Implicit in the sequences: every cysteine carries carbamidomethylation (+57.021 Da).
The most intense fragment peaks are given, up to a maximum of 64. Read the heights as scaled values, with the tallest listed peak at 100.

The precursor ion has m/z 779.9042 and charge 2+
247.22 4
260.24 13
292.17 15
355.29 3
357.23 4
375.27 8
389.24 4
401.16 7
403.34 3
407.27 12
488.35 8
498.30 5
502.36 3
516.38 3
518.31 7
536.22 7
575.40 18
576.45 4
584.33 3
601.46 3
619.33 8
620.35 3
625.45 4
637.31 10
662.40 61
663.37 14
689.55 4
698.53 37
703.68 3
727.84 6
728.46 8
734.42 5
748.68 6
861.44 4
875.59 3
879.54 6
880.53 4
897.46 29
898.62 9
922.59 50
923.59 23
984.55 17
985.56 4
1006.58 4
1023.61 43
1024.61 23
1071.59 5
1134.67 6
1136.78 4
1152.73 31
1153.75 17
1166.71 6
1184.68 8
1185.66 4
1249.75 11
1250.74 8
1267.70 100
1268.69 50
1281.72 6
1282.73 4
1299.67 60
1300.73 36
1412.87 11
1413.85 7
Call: YKDETFLSSIDLK (near certain)
Elemental formula: C71H111N15O24
Monoisotopic mass: 1557.7926 Da
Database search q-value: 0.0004
Protein match: Uncharacterized protein (mhp493, Q600G2)
Protein positions: 293-305
Taxon: Mesomycoplasma hyopneumoniae
Interpreted peaks: 260.24: y2, 375.27: y3, 488.35: y4, 575.40: y5, 662.40: y6, 922.59: y8, 1023.61: y9, 1152.73: y10, 1267.70: y11, 698.53: y12++, 292.17: b2, 407.27: b3, 536.22: b4, 637.31: b5, 897.46: b7, 984.55: b8, 1071.59: b9, 1184.68: b10, 1299.67: b11, 1412.87: b12, 357.23: y3-H2O, 1006.58: y9-NH3, 1134.67: y10-H2O, 1249.75: y11-H2O, 389.24: b3-H2O, 518.31: b4-H2O, 619.33: b5-H2O, 879.54: b7-H2O, 1166.71: b10-H2O, 1281.72: b11-H2O, 576.45: y5 13C, 663.37: y6 13C, 898.62: b7 13C, 923.59: y8 13C, 985.56: b8 13C, 1024.61: y9 13C, 1153.75: y10 13C, 1185.66: b10 13C, 1268.69: y11 13C, 1300.73: b11 13C, 1413.85: b12 13C

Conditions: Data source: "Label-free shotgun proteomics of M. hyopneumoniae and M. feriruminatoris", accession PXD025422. Species listed for the study: Mesomycoplasma hyopneumoniae 232 and Mycoplasma feriruminatoris. Experimental condition: strain: 232; material: cells; medium: Hayflick medium without glucose with 0.5% sodium pyruvate; time: 48 h growth. For digestion, trypsin was used. Acquired on LTQ Orbitrap Velos with CID. Expect fragment mass errors of up to 0.5 m/z.